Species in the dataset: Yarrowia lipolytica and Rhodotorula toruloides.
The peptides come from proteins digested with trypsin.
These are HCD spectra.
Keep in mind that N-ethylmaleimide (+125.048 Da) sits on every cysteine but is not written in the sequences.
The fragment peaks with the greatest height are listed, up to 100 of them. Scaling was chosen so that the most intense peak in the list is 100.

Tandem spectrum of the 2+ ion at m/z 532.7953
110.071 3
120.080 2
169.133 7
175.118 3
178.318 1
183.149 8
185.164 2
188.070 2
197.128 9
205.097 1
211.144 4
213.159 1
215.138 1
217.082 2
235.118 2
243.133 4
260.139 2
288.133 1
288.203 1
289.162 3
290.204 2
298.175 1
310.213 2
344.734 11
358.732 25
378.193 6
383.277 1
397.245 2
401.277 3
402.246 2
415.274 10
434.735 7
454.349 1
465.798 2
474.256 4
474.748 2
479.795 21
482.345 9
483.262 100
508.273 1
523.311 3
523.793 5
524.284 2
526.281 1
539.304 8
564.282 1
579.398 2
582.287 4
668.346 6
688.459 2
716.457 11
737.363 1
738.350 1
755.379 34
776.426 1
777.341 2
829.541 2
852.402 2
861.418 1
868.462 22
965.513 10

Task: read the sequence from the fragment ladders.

A precursor at m/z 532.7953 with charge 2+ means a neutral mass of 1063.576 Da.

y ions in order from the C-terminus, measured from water plus a proton (19.018):
y1 175.118: +156.100 = R
y2 289.162: +114.044 = N
y3 402.246: +113.084 = L/I
y4 539.304: +137.058 = H
y5 668.346: +129.042 = E
y6 755.379: +87.033 = S
y7 868.462: +113.083 = L/I
y8 965.513: +97.051 = P
Mass difference, last y ion to MH+: 99.07 = V

For the b series, read from the N-terminus and start from a proton (1.007):
b2 197.128: +196.121 = a gap, perhaps P + V
b3 310.213: +113.085 = L/I
b4 397.245: +87.032 = S
b? 776.426: +379.181 = unidentified residues
Remainder from the last b ion to MH+ minus water: 270.15 = a gap, perhaps N + R

Assigned peptide VPISEHINR, theoretical mass 1063.577 Da. Caveat: nothing in these steps tells L from I.

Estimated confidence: firm
Fragment ions:
110.071,immonium H
169.133,a2
175.118,y1
183.149,PI-CO internal
197.128,b2
211.144,PI internal
217.082,SE internal
289.162,y2
298.175,PIS internal
310.213,b3
378.193,y6++
397.245,b4
402.246,y3
434.735,y7++
474.256,y8-H2O++
474.748,y8-NH3++
483.262,y8++
508.273,b5-H2O
523.793,prec-H2O++
524.284,prec-NH3++
539.304,y4
668.346,y5
737.363,y6-H2O
738.350,y6-NH3
755.379,y6
776.426,b7
868.462,y7
965.513,y8